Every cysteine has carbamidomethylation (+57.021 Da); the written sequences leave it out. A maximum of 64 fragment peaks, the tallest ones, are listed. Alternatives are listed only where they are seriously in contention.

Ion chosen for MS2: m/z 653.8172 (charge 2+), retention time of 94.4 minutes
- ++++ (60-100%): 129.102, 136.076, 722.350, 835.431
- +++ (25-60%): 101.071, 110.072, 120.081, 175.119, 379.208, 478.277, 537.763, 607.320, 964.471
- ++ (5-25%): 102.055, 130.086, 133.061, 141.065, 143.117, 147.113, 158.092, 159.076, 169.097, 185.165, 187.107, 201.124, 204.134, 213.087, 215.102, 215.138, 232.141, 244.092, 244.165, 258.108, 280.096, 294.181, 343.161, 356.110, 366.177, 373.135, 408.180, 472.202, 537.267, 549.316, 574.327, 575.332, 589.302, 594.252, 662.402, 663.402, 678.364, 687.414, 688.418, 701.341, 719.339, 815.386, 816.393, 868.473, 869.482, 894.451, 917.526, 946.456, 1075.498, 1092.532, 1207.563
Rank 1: VDQELDEVFGR
Confidence: 99%
Modifications: none | Molecular formula: C56H87N15O21 | Error: -0.2 ppm | Intensity explained: 56% | Cleavages seen: 10 of 10 | Precursor neutral mass: 1305.620 Da | Stretches of unproven order: none
Peak identities: 101.071 imm Q | 102.055 imm E | 120.081 imm F | 158.092 y1-NH3 | 175.119 y1 | 187.107 a2 | 215.102 b2 | 232.141 y2 | 244.092 int. DQ | 258.108 int. QE | 343.161 b3 | 373.135 int. DQE | 379.208 y3 | 472.202 b4 | 478.277 y4 | 537.763 y9-H2O++ | 589.302 y5-H2O | 607.320 y5 | 722.350 y6 | 835.431 y7 | 946.456 y8-H2O | 964.471 y8 | 1075.498 b9 | 1092.532 y9 | 1207.563 y10

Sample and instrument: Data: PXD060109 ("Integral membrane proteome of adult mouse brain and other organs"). The sample is from Mus musculus. Proteins were subjected to digestion with trypsin.